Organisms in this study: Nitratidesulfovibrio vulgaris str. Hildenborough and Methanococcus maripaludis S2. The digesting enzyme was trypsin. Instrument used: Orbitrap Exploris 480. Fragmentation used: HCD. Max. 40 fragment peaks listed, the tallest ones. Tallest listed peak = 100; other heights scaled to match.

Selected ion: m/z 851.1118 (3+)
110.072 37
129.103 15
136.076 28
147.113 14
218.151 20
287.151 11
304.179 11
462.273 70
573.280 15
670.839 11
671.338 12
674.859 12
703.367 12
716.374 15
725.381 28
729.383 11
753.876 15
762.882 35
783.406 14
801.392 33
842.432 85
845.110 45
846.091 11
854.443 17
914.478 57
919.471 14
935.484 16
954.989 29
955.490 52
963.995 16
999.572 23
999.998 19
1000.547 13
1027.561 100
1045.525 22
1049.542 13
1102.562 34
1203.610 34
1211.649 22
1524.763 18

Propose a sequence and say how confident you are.
#1 FRPGDEVIIPSHTFTASAYPFAK (99%)

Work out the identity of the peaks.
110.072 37 Imm-H
129.103 15 y1-H2O
136.076 28 Imm-Y
147.113 14 y1
218.151 20 y2
287.151 11 b2-NH3
304.179 11 b2
462.273 70 y4
573.280 15 b5
670.839 11 y12++
671.338 12 y12++ iso1
674.859 12 b12++
703.367 12 ?
716.374 15 b13-H2O++
725.381 28 b13++
729.383 11 ?
753.876 15 y14-H2O++
762.882 35 y14++
783.406 14 y7
801.392 33 b7
842.432 85 ?
845.110 45 precursor-H2O+++
846.091 11 ?
854.443 17 y8
914.478 57 b8
919.471 14 b17-H2O++
935.484 16 ?
954.989 29 b18-H2O++
955.490 52 y9
963.995 16 b18++
999.572 23 a9
999.998 19 ?
1000.547 13 ?
1027.561 100 b9
1045.525 22 b19++
1049.542 13 ?
1102.562 34 y10
1203.610 34 y11
1211.649 22 b11
1524.763 18 y14

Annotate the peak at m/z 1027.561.
Ion: b9. m/z: 1027.561. Corresponds to the first 9 residues (FRPGDEVII), charge 1+.